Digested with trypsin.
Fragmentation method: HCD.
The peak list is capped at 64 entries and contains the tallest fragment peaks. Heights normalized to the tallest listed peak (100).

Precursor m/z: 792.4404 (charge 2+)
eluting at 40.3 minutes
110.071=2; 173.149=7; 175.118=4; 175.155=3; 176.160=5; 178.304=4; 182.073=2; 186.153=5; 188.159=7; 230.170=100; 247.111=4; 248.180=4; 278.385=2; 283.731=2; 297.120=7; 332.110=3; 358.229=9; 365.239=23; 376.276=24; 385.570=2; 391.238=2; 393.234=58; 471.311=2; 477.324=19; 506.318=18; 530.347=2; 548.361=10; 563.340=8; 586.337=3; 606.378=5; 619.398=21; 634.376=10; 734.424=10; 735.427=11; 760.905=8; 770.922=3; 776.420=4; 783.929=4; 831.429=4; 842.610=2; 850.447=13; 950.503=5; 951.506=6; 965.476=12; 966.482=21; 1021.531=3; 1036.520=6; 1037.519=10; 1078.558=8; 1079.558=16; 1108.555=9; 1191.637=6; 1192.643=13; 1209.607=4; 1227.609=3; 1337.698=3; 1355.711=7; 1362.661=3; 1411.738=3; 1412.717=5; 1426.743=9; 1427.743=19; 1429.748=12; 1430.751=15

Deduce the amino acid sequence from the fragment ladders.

The 2+ precursor ion, m/z 792.4404, has neutral mass 1582.866 Da.

y series, C-terminal residue first, counted from water plus a proton (19.018):
y1 376.276: +357.258 = K(+229.16)
y2 477.324: +101.048 = T
y3 548.361: +71.037 = A
y4 619.398: +71.037 = A
y5 734.424: +115.026 = D
y7 950.503: +216.079 = possibly D + T, or E + S
y8 1021.531: +71.028 = A
y9 1078.558: +57.027 = G
y10 1191.637: +113.079 = L/I
Remainder from the last y ion to MH+: 392.24 = Y with the terminal +229.16

From the N-terminus, the b series, with one proton (1.007) as its origin:
b1 393.234: +392.227 = Y with the terminal +229.16
b2 506.318: +113.084 = L/I
b3 563.340: +57.022 = G
b4 634.376: +71.036 = A
b5 735.427: +101.051 = T
b6 850.447: +115.020 = D
b7 965.476: +115.029 = D
b8 1036.520: +71.044 = A
From the final b ion to the full peptide (MH+, water subtracted): 529.34 = unidentified residues

The spectrum matches (+229.16)-YIGATDDAATK(+229.16), whose calculated mass is 1582.861 Da. The ladders do not distinguish L from I.

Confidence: 99%
Fragment matches:
230.17: whole tag
332.11: internal TDD
365.24: a1
376.28: y1
393.23: b1
477.32: y2
506.32: b2
530.35: y3-H2O
548.36: y3
563.34: b3
606.38: a4
619.40: y4
634.38: b4
734.42: y5
735.43: b5
783.93: p-NH3^2
850.45: b6
950.50: y7
951.51: y7 M+1
965.48: b7
1021.53: y8
1036.52: b8
1078.56: y9
1191.64: y10